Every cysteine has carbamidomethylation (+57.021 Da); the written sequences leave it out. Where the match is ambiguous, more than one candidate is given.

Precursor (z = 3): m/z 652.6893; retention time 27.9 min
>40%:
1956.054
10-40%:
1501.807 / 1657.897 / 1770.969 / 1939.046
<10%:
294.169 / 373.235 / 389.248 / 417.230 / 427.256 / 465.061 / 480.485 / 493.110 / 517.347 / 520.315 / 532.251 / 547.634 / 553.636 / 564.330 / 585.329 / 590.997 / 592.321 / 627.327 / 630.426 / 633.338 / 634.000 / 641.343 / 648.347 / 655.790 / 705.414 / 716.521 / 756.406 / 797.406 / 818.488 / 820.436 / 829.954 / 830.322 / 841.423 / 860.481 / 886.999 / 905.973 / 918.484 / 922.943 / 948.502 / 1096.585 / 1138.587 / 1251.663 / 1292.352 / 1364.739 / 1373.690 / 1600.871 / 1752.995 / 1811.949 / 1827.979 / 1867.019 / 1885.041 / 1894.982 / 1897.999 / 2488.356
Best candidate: ANIGVHIIYDDDIKNKK (toss-up) / ANIGVHLIYDDDIKNKK (toss-up)
Measured neutral mass: 1955.046 Da
Ion assignments under the best match:
- 373.235: y6(2+)
- 389.248: y3
- 517.347: y4
- 564.330: a6
- 590.997: y15(3+)
- 592.321: b6
- 630.426: y5
- 705.414: b7
- 818.488: b8
- 820.436: y14-18(2+)
- 841.423: b15(2+)
- 860.481: y7
- 1096.585: b10
- 1138.587: y9
- 1251.663: y10
- 1364.739: y11
- 1501.807: y12
- 1600.871: y13
- 1657.897: y14
- 1752.995: y15-18
- 1770.969: y15
- 1867.019: y16-18
- 1885.041: y16
- 1956.054: precursor

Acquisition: Sample species: Flavobacterium johnsoniae. For digestion, trypsin was used. Spectra from timsTOF Pro.